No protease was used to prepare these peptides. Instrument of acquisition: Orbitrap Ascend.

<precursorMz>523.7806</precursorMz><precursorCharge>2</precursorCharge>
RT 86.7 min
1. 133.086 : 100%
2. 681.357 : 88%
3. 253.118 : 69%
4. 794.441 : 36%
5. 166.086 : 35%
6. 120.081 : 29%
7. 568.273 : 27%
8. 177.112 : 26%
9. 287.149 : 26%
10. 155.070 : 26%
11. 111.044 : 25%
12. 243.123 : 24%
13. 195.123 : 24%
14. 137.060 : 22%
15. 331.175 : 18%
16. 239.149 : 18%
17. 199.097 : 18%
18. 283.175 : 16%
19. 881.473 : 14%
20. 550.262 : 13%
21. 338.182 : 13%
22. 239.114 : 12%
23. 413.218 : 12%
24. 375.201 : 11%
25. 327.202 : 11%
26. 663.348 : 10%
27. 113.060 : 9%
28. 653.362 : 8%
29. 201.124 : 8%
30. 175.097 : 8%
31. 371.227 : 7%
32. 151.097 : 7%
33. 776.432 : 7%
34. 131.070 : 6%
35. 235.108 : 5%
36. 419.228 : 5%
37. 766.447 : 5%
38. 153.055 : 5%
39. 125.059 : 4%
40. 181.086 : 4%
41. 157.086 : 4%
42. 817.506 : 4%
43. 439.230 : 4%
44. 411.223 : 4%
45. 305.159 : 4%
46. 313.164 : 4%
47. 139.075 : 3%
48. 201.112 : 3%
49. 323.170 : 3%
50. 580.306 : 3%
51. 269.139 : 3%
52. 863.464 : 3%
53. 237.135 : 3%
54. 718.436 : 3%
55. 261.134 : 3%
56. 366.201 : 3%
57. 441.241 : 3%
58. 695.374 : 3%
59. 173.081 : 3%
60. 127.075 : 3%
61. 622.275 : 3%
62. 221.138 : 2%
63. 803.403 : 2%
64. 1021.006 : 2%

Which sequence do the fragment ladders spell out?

Taking the precursor at m/z 523.7806 with its charge of 2+, we get a neutral mass of 1045.547 Da.

The y-ion series, read from the C-terminus, with a start of 19.018 (water plus a proton):
y1 166.086: +147.068 = F
y2 253.118: +87.032 = S
y3 366.201: +113.083 = L/I
Gap between the last y ion and the whole peptide (MH+): 680.35 = an unread stretch

b series, read from the N-terminus, starting from a proton (1.007):
b2 239.114: +238.107 = possibly H + T (order not shown)
b3 338.182: +99.068 = V
b4 439.230: +101.048 = T
b5 568.273: +129.043 = E
b6 681.357: +113.084 = L/I
b7 794.441: +113.084 = L/I
b8 881.473: +87.032 = S
(MH+ - H2O) less the final b ion: 147.07 = F

That gives [238.107]VTELLSF; these steps do not settle the rest. I and L are not distinguished.

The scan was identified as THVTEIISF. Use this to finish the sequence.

TH accounts for the 238.107 gap (calc. 238.107).
Calculated mass 1045.544 Da; observed 1045.547 Da.

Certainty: near certain
Marked peaks: imm F at 120.08, y1 at 166.09, int VT at 201.12, y2-H2O at 235.11, int HV at 237.14, b2 at 239.11, y2 at 253.12, b3 at 338.18, y3 at 366.20, b4 at 439.23, b8²⁺ at 441.24, b5-H2O at 550.26, b5 at 568.27, a6 at 653.36, b6-H2O at 663.35, b6 at 681.36, a7 at 766.45, b7-H2O at 776.43, b7 at 794.44, b8-H2O at 863.46, b8 at 881.47